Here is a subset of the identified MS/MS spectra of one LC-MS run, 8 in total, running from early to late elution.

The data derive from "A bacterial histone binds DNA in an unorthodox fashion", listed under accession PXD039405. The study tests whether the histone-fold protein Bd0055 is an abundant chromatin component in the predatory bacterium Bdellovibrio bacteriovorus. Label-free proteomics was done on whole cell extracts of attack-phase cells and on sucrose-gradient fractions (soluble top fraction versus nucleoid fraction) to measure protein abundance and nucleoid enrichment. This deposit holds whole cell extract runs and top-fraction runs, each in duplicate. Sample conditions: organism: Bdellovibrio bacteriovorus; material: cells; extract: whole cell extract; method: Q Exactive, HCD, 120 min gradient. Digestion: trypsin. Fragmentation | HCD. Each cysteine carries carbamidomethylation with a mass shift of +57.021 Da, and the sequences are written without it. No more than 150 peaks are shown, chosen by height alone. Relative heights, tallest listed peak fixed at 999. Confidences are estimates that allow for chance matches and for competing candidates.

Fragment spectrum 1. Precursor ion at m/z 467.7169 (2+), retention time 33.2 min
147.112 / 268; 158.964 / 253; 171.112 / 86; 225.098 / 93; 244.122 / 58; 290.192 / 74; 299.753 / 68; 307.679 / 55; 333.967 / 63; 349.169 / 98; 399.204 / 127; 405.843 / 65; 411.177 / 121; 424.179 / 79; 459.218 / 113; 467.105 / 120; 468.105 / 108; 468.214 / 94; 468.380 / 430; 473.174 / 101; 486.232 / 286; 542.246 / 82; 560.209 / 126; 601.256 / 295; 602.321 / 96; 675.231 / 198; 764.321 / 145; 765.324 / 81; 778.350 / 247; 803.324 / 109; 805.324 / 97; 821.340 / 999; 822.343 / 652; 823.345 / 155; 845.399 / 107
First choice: IGYDHSDK [99%]
Precursor error: +0.0 ppm
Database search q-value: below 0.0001
Species: Bdellovibrio bacteriovorus
Precursor neutral mass: 933.419 Da
Explained peaks:
147.11	y1+
171.11	b2+
225.10	int(HS)
349.17	y3+
411.18	y7++
473.17	int(GYDH)
486.23	y4+
601.26	y5+
764.32	y6+
765.32	y6+ 13C
803.32	y7-H2O+
821.34	y7+
822.34	y7+ 13C
823.35	y7+ 13C2

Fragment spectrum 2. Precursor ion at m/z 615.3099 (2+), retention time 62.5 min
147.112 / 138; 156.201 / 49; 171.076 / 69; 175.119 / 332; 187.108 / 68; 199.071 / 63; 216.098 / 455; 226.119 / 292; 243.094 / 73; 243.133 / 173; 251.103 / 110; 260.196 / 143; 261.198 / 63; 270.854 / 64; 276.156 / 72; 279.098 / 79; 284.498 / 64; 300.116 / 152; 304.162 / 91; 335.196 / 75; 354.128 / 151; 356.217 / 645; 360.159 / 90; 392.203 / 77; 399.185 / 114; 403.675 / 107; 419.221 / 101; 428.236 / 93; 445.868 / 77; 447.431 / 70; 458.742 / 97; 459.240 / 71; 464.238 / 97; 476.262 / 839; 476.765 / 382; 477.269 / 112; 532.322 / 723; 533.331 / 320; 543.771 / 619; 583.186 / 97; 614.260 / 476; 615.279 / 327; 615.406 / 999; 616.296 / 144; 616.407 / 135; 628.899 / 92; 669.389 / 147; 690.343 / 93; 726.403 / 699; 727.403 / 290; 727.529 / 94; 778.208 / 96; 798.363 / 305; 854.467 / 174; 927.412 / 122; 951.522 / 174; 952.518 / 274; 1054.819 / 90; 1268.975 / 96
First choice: YDPQGHPFLR [99%]
Precursor error: +5.2 ppm
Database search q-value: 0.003
Species: Bdellovibrio bacteriovorus
Precursor neutral mass: 1228.605 Da
Explained peaks:
175.12	y1+
251.10	a2+
279.10	b2+
335.20	y5++
419.22	y7-NH3++
476.26	y8++
476.77	y8++ 13C
477.27	y8++ 13C2
532.32	y4+
533.33	y4+ 13C
669.39	y5+
726.40	y6+
727.40	y6+ 13C
854.47	y7+
951.52	y8+

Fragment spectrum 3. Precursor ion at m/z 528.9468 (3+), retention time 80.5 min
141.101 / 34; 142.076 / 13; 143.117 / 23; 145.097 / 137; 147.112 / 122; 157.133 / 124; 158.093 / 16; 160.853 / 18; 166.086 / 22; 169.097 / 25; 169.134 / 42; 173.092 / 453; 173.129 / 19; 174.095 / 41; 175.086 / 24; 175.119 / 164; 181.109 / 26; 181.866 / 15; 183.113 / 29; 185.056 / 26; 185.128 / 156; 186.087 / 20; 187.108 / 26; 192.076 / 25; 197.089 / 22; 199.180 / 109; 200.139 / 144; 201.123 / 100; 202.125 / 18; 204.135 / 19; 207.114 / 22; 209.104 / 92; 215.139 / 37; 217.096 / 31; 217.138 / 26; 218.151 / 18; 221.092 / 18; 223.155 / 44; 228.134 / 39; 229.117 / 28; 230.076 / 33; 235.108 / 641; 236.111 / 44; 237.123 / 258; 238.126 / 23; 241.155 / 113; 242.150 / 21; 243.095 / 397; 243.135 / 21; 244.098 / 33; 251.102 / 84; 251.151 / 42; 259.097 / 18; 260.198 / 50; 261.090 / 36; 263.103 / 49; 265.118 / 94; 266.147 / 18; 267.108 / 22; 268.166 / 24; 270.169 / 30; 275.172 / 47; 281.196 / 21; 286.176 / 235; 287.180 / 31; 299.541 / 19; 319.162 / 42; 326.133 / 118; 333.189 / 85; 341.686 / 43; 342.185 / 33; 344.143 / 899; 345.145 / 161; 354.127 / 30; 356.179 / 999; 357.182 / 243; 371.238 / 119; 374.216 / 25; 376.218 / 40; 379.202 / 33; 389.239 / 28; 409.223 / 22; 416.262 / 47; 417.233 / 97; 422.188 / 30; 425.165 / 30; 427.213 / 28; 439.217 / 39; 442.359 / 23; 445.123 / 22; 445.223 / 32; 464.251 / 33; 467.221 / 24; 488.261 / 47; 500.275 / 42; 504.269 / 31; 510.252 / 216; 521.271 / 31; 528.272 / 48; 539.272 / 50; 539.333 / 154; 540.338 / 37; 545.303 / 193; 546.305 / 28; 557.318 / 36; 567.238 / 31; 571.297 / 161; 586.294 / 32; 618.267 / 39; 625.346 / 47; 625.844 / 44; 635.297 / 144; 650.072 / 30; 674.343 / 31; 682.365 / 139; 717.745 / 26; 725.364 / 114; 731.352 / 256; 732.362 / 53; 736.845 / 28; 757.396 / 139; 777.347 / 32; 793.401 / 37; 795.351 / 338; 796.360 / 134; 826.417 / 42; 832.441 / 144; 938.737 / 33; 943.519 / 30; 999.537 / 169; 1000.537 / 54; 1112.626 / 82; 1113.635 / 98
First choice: TYAHIGFLHELQR [90%]
Precursor error: -1.4 ppm
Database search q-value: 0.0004
Species: Bdellovibrio bacteriovorus
Precursor neutral mass: 1583.819 Da
Explained peaks:
158.09	y1-NH3+
175.12	y1+
237.12	a2+
238.13	a2+ 13C
265.12	b2+
341.69	y5++
342.19	y5++ 13C
416.26	y3+
417.23	y10+++
500.28	y8++
545.30	y4+
546.31	y4+ 13C
586.29	b5+
625.35	y10++
625.84	y10++ 13C
682.37	y5+
999.54	y8+
1000.54	y8+ 13C
1112.63	y9+
1113.64	y9+ 13C
Probable co-eluting peptide: DNTWYTGAK (2+), giving y1+ 147.11, y2+ 218.15, b2+ 230.08, y3+ 275.17, y4+ 376.22, y6+ 725.36, y7+ 826.42

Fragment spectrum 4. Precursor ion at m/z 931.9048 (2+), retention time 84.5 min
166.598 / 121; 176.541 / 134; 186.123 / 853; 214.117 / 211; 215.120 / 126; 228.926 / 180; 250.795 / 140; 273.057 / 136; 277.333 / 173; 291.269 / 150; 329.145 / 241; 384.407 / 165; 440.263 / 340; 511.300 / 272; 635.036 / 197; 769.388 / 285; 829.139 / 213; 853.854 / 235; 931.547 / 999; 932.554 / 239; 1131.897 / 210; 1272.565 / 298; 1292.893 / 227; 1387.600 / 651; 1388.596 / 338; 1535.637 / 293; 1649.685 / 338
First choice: NVDFDDTTADEEAPAPR [90%]
Precursor error: -0.8 ppm
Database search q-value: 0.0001
Species: Bdellovibrio bacteriovorus
Precursor neutral mass: 1861.795 Da
Explained peaks:
186.12	a2+
214.12	b2+
329.15	b3+
440.26	y4+
511.30	y5+
769.39	y7+
1272.57	y12+
1387.60	y13+
1388.60	y13+ 13C
1649.69	y15+

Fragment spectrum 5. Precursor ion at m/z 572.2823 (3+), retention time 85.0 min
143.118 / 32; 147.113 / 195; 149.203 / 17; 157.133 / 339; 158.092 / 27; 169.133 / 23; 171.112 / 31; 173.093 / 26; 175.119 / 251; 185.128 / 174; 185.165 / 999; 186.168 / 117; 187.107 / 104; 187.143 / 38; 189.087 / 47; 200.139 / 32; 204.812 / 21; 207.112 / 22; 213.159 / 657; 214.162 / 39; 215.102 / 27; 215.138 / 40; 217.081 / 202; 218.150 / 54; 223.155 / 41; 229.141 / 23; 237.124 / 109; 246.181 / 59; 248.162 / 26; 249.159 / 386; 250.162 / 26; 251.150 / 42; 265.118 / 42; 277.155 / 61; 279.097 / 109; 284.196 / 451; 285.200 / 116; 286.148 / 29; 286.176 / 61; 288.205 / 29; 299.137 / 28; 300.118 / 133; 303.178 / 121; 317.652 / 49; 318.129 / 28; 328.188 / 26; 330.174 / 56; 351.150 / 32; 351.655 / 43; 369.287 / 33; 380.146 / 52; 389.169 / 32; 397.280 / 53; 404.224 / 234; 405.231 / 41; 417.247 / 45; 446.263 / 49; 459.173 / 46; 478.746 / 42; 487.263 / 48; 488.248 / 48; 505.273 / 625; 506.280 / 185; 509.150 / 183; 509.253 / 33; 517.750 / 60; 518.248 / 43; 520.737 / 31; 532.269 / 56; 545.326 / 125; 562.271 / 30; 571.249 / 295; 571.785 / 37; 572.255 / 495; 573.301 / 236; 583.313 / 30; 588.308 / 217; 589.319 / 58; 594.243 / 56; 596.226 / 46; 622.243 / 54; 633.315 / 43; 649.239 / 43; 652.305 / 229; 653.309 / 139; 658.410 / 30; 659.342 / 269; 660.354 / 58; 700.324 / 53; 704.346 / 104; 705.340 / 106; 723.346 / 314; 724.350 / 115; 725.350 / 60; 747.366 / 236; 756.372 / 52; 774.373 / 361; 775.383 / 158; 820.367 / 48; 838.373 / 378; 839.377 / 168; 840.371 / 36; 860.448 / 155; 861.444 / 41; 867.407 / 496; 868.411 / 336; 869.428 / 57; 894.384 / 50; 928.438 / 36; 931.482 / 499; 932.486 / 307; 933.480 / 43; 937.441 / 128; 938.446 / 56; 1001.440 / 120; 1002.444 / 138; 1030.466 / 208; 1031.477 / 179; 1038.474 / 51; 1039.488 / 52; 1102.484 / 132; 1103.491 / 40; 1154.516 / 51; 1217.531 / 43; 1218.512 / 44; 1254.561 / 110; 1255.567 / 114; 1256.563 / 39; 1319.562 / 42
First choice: IVAITDTYDAM(ox)TTQR [99%]
Precursor error: +0.4 ppm
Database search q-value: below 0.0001
Precursor neutral mass: 1713.825 Da
Explained peaks:
143.12	int(VA-CO)
157.13	int(AI-CO)
158.09	y1-NH3+
171.11	int(VA)
175.12	y1+
185.13	int(AI)
185.17	a2+
186.17	a2+ 13C
187.14	int(IT-CO)
189.09	int(TD-CO)
213.16	b2+
214.16	b2+ 13C
215.14	int(IT)
217.08	int(TD)
237.12	int(TY-CO)
265.12	int(TY)
279.10	int(YD)
284.20	b3+
285.20	b3+ 13C
286.15	y2-NH3+
286.18	int(AIT)
300.12	int(TDT-H2O)
303.18	y2+
317.65	y5-H2O++
318.13	int(TDT)
369.29	a4+
380.15	int(DTY)
397.28	b4+
404.22	y3+
405.23	y3+ 13C
487.26	y4-H2O+
488.25	y4-NH3+
505.27	y4+
506.28	y4+ 13C
588.31	y5-CH4SO+
652.31	y5+
653.31	y5+ 13C
705.34	y6-H2O+
723.35	y6+
724.35	y6+ 13C
725.35	y6+ 13C2
774.37	y7-CH4SO+
775.38	y7-CH4SO+ 13C
820.37	y7-H2O+
838.37	y7+
839.38	y7+ 13C
937.44	y8-CH4SO+
938.45	y8-CH4SO+ 13C
1001.44	y8+
1002.44	y8+ 13C
1102.48	y9+
1103.49	y9+ 13C
1254.56	y11-CH4SO+
1255.57	y11-CH4SO+ 13C
1256.56	y11-CH4SO+ 13C2

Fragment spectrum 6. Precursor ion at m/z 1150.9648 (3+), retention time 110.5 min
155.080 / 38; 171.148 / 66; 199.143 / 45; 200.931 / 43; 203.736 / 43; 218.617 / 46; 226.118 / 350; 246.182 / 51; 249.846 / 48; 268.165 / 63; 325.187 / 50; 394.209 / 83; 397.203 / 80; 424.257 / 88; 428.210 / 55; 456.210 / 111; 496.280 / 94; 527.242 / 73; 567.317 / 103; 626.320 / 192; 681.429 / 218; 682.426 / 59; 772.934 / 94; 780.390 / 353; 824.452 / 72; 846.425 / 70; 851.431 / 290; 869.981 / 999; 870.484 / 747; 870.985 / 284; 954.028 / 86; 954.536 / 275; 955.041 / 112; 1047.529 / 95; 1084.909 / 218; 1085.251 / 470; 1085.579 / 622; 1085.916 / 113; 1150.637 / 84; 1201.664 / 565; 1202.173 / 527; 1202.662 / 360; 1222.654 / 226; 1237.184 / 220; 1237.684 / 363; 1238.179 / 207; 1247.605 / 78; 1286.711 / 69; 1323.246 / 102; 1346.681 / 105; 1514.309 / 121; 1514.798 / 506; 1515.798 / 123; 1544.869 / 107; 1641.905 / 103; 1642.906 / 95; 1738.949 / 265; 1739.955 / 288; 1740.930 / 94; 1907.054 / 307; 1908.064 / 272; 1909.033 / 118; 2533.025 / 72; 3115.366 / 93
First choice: VVPGAPASEAVAPVAEVPAPPPPKPEPSMPPAAVVK [90%]
Precursor error: +2.7 ppm
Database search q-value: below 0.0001
Species: Bdellovibrio bacteriovorus
Precursor neutral mass: 3449.873 Da
Explained peaks:
155.08	int(PG)
171.15	a2+
199.14	b2+
226.12	int(PGA)
246.18	y2+
268.17	int(VAP)
325.19	int(VPGA)
394.21	int(PGAPA)
424.26	b5+
456.21	int(PASEA)
496.28	int(PVAEV)
681.43	y7+
772.93	y15++
869.98	y17++
870.48	y17++ 13C
870.99	y17++ 13C2
954.03	y19++
1201.66	y24++
1202.17	y24++ 13C
1222.65	y12+
1237.18	y25++
1237.68	y25++ 13C
1238.18	y25++ 13C2
1286.71	y26++
1514.31	y31++
1544.87	y15+
1641.91	b18+
1642.91	b18+ 13C
1738.95	y17+
1739.96	y17+ 13C
1907.05	b21+
1908.06	b21+ 13C

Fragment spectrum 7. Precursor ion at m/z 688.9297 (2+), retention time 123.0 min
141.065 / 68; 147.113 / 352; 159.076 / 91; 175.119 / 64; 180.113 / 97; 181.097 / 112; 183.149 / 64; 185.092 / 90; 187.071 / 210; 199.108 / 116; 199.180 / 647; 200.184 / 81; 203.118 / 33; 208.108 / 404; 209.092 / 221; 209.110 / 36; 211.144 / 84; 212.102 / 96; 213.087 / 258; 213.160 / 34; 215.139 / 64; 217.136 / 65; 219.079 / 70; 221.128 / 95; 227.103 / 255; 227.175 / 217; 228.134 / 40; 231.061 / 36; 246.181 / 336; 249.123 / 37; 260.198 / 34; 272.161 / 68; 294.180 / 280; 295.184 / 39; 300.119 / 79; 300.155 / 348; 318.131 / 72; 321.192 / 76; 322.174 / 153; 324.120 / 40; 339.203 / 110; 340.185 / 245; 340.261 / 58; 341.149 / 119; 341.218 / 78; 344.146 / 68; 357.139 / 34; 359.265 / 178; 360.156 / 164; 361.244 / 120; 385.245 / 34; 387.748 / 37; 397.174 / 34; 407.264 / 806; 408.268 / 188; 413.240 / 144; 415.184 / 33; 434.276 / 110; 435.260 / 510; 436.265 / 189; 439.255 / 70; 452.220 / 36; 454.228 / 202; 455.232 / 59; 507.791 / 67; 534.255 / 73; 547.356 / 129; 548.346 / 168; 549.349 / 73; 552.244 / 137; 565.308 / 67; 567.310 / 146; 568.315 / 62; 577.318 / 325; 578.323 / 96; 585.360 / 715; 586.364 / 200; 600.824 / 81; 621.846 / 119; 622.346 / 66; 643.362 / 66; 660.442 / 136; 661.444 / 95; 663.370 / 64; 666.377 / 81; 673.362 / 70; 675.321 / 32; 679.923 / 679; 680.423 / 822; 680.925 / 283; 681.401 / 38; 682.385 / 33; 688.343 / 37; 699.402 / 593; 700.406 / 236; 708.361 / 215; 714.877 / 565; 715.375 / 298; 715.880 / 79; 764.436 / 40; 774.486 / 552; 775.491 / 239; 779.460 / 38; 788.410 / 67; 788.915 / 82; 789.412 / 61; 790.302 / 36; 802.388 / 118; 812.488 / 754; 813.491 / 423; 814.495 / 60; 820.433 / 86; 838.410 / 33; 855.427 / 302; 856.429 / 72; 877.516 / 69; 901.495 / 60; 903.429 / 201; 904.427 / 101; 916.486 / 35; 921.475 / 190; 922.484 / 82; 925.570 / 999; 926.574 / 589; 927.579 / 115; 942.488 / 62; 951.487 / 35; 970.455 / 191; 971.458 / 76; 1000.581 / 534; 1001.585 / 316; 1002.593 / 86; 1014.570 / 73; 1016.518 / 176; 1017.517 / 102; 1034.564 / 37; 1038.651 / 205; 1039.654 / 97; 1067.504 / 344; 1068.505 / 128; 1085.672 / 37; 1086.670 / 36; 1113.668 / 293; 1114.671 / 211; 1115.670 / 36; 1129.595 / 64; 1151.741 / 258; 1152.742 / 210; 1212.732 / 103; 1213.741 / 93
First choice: QPLILINPEIVK [99%]
Precursor error: +0.7 ppm
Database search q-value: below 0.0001
Species: Bdellovibrio bacteriovorus
Precursor neutral mass: 1375.845 Da
Explained peaks:
147.11	y1+
183.15	int(PL-CO)
199.11	int(PE-CO)
199.18	int(LI-CO)
200.18	int(LI-CO) 13C
208.11	b2-H2O+
209.09	b2-NH3+
209.11	b2-H2O+ 13C
211.14	int(PL)
212.10	int(NP)
213.16	int(IV)
227.10	int(PE)
227.18	int(LI)
228.13	int(IN)
246.18	y2+
321.19	b3-H2O+
322.17	b3-NH3+
339.20	b3+
340.19	int(PEI)
340.26	int(LIL)
341.22	int(LIN)
359.27	y3+
434.28	b4-H2O+
435.26	b4-NH3+
436.27	b4-NH3+ 13C
439.26	int(PEIV)
454.23	int(INPE)
455.23	int(INPE) 13C
547.36	b5-H2O+
548.35	b5-NH3+
549.35	b5-NH3+ 13C
585.36	y5+
586.36	y5+ 13C
660.44	b6-H2O+
661.44	b6-H2O+ 13C
679.92	parent-H2O++
680.42	parent-H2O++ 13C
680.93	parent-H2O++ 13C2
699.40	y6+
700.41	y6+ 13C
774.49	b7-H2O+
775.49	b7-H2O+ 13C
812.49	y7+
813.49	y7+ 13C
814.50	y7+ 13C2
925.57	y8+
926.57	y8+ 13C
927.58	y8+ 13C2
1000.58	b9-H2O+
1001.59	b9-H2O+ 13C
1002.59	b9-H2O+ 13C2
1038.65	y9+
1039.65	y9+ 13C
1113.67	b10-H2O+
1114.67	b10-H2O+ 13C
1115.67	b10-H2O+ 13C2
1151.74	y10+
1152.74	y10+ 13C
1212.73	b11-H2O+
1213.74	b11-H2O+ 13C

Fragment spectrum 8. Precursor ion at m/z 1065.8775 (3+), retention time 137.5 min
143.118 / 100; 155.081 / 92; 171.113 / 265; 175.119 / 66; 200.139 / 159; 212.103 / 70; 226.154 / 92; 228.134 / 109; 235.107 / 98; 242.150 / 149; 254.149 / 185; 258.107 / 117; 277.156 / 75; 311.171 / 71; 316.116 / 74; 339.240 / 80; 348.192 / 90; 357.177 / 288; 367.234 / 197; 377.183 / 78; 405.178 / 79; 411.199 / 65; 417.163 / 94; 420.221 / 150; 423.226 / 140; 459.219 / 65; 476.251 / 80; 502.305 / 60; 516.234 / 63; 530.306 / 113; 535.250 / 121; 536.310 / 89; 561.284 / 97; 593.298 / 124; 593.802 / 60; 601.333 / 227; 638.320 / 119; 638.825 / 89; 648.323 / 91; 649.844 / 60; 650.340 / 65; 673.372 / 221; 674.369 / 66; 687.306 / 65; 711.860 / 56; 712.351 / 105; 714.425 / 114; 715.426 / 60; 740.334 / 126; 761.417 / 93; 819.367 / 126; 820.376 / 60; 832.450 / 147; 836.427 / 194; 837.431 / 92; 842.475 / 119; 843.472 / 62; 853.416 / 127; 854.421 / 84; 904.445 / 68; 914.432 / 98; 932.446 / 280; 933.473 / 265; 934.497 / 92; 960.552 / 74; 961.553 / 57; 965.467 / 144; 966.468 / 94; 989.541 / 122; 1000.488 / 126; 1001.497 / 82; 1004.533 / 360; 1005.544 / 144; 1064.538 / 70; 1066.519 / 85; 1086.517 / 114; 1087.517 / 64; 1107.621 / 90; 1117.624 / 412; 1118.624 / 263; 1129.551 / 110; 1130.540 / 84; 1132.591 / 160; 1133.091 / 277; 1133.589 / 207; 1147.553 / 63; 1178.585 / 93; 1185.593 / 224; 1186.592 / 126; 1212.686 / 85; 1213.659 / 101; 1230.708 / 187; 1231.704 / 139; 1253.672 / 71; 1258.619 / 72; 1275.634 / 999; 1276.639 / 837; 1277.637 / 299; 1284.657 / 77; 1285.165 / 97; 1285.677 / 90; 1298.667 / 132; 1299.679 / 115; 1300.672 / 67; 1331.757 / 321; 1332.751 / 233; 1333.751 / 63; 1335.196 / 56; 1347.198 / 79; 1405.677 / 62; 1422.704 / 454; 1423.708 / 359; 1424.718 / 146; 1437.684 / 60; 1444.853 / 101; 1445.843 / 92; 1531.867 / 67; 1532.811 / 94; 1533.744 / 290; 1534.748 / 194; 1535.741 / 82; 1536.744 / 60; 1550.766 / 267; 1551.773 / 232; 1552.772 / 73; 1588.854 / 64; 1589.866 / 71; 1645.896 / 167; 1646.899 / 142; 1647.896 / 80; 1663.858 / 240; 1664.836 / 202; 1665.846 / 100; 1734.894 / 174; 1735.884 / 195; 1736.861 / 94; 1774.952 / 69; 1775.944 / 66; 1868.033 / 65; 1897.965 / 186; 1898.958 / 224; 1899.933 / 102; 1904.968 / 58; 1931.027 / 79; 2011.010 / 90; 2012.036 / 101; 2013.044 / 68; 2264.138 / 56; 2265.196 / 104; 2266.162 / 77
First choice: VAADFGSGGGLPGVIYAIQFPNVEYHLFEK [99%]
Precursor error: +0.9 ppm
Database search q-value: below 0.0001
Species: Bdellovibrio bacteriovorus
Precursor neutral mass: 3194.611 Da
Explained peaks:
143.12	a2+
155.08	int(PG)
171.11	b2+
212.10	int(PN)
235.11	int(YA)
242.15	b3+
254.15	int(PGV)
258.11	int(AAD)
277.16	int(IY)
311.17	int(PNV)
348.19	int(IYA)
357.18	b4+
367.23	int(LPGV)
405.18	int(AADF)
423.23	y3+
476.25	int(YAIQ)
536.31	y4+
561.28	int(YHLF)
601.33	int(PGVIYA)
638.32	y10++
638.83	y10++ 13C
673.37	y5+
674.37	y5+ 13C
687.31	b8-H2O+
711.86	y11++
740.33	int(PNVEYH)
819.37	b10+
820.38	b10+ 13C
836.43	y6+
837.43	y6+ 13C
914.43	b11-H2O+
932.45	b11+
965.47	y7+
966.47	y7+ 13C
1086.52	b13+
1087.52	b13+ 13C
1132.59	y19++
1133.09	y19++ 13C
1133.59	y19++ 13C2
1178.59	y9+
1185.59	b14+
1186.59	b14+ 13C
1258.62	y10-NH3+
1275.63	y10+
1276.64	y10+ 13C
1277.64	y10+ 13C2
1298.67	b15+
1405.68	y11-NH3+
1422.70	y11+
1423.71	y11+ 13C
1424.72	y11+ 13C2
1533.74	y12-NH3+
1534.75	y12-NH3+ 13C
1535.74	y12-NH3+ 13C2
1536.74	y12-NH3+ 13C3
1550.77	y12+
1551.77	y12+ 13C
1552.77	y12+ 13C2
1663.86	y13+
1734.89	y14+
1735.88	y14+ 13C
1897.97	y15+
1898.96	y15+ 13C
2011.01	y16+
2264.14	y19+
Probable co-eluting peptide: NIEEGGSLTIIATALIDTGSR (2+), giving y1+ 175.12, b2+ 228.13, y4+ 420.22, y5+ 535.25, y7+ 761.42, y8+ 832.45, y10+ 1004.53, y11+ 1117.62, y12+ 1230.71, b13+ 1299.68, y13+ 1331.76, y15+ 1531.87, y18+ 1774.95